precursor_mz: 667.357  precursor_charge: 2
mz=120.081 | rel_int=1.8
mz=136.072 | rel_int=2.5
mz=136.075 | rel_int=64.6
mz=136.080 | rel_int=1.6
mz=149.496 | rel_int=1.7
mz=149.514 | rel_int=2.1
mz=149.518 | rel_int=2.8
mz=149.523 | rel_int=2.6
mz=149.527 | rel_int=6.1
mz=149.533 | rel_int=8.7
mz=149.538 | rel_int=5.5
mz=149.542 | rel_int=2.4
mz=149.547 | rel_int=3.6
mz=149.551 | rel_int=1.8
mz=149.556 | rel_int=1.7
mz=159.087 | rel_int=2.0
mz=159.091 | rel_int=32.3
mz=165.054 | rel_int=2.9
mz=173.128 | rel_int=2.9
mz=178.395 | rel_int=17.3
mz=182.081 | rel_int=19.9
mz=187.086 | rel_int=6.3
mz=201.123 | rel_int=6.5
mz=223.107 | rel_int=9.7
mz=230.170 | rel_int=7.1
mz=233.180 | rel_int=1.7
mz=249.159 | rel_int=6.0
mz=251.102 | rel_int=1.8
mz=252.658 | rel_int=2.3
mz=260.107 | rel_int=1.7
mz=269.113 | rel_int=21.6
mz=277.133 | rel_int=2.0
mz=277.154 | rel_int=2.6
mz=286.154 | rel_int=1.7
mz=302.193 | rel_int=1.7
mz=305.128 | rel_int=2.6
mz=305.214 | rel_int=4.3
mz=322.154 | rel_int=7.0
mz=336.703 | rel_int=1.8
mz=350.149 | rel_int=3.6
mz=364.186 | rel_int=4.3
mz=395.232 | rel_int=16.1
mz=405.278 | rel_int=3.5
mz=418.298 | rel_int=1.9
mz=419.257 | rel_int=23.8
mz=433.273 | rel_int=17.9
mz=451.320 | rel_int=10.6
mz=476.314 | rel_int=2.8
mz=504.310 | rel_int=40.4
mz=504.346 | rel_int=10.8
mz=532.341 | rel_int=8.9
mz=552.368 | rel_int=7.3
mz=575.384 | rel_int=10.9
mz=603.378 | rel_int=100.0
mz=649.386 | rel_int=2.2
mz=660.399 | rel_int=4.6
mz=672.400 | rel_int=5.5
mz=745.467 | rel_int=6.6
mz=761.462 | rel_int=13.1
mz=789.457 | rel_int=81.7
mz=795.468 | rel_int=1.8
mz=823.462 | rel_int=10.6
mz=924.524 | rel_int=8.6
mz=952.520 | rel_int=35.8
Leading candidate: (tmtpro)-QAVWYISY
Estimated probability: 99%
Modifications: a TMTpro tag on the N-terminus
Theoretical neutral mass: 1332.7039 Da
Protein: Cytochrome c oxidase subunit 5A, mitochondrial (COX5A, P00424)
Residues: 70-77
Termini: one end was not made by the enzyme
Order taken from the database: none
Explained peaks: 182.081 = y1, 269.113 = y2, 433.273 = b1, 504.310 = b2, 603.378 = b3, 789.457 = b4, 952.520 = b5, 251.102 = y2-H2O, 364.186 = y3-H2O, 405.278 = a1, 476.314 = a2, 575.384 = a3, 761.462 = a4, 924.524 = a5, 173.128 = internal IS-CO, 201.123 = internal IS, 249.159 = internal YI-CO, 277.154 = internal YI, 286.154 = internal VW, 322.154 = internal WY-CO, 350.149 = internal WY, 136.075 = imm(Y), 159.091 = imm(W), 305.214 = whole tag

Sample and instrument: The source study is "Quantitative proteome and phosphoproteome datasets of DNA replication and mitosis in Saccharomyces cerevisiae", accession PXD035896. The biological material was derived from Saccharomyces cerevisiae. Sample details: strain: W303; material: cells; genotype: wild type; medium: YEPD (yeast extract, peptone, glucose); method: TMT isobaric labelling. enzyme=trypsin. The peptide ions were fragmented by HCD.